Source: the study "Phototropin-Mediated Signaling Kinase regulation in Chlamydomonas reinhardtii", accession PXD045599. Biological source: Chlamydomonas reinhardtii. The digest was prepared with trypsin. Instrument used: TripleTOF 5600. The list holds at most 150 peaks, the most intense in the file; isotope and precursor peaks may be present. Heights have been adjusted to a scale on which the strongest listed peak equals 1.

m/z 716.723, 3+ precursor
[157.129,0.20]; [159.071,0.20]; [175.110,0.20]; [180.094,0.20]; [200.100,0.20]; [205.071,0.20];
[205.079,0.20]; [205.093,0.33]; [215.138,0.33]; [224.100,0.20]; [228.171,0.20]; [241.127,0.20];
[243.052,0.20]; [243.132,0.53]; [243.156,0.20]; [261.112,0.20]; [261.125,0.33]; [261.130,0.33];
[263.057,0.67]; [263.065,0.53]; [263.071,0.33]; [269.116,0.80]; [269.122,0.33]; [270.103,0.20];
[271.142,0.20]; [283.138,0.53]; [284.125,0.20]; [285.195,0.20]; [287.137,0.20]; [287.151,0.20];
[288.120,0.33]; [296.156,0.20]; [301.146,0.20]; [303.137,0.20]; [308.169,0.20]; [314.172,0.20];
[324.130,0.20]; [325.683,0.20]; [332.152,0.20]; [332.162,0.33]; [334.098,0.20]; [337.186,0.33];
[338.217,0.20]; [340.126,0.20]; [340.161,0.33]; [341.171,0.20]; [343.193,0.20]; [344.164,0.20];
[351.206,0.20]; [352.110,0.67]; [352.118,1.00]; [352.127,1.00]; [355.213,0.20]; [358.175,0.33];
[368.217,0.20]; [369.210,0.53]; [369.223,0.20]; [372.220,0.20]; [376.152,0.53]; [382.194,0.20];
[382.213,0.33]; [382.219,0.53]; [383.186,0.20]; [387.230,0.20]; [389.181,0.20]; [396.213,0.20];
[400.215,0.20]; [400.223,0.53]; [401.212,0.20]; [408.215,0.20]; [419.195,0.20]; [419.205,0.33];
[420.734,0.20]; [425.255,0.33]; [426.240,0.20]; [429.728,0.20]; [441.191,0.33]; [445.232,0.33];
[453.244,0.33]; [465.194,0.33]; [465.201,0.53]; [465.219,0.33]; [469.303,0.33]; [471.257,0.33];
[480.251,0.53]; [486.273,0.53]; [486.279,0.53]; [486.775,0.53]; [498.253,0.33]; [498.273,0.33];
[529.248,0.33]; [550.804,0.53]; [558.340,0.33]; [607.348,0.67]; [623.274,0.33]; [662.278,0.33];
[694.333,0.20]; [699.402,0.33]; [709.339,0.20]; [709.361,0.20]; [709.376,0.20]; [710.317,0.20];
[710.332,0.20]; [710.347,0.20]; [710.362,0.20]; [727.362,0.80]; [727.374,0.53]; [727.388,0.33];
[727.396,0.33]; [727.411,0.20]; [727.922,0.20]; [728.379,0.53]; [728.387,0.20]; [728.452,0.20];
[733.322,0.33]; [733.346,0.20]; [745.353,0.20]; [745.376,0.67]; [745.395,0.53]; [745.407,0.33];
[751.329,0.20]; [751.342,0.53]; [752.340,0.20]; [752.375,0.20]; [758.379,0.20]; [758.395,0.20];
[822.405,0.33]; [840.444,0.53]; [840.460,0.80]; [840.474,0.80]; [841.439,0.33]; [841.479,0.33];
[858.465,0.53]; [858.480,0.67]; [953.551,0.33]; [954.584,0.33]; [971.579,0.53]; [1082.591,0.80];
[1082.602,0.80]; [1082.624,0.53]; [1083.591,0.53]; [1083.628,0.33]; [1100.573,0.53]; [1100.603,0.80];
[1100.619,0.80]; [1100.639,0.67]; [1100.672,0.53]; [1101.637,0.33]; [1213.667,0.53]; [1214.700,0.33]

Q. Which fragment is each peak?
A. 200.100 b2, 205.079 y2, 283.138 b3-H2O, 284.125 b3-NH3, 287.137 internal AGAS, 288.120 y3-CH4SO, 301.146 b3, 332.162 internal ALM[Oxidation], 352.118 y3, 376.152 internal LM[Oxidation]D, 419.195 internal SALM[Oxidation], 445.232 internal ITTE, 465.201 y4, 469.303 internal LIEI, 498.253 b5-NH3, 623.274 y6, 727.362 b7-H2O, 733.322 y8-H2O, 745.376 b7, 751.342 y8, 752.340 y8 isotope, 840.444 b8-H2O, 841.439 b8-H2O isotope, 858.465 b8, 1082.591 b10-H2O, 1083.591 b10-H2O isotope, 1100.573 b10, 1213.667 b11

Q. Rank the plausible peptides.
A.
1. QATITTELIEIIAGASALM[Oxidation]DA	99%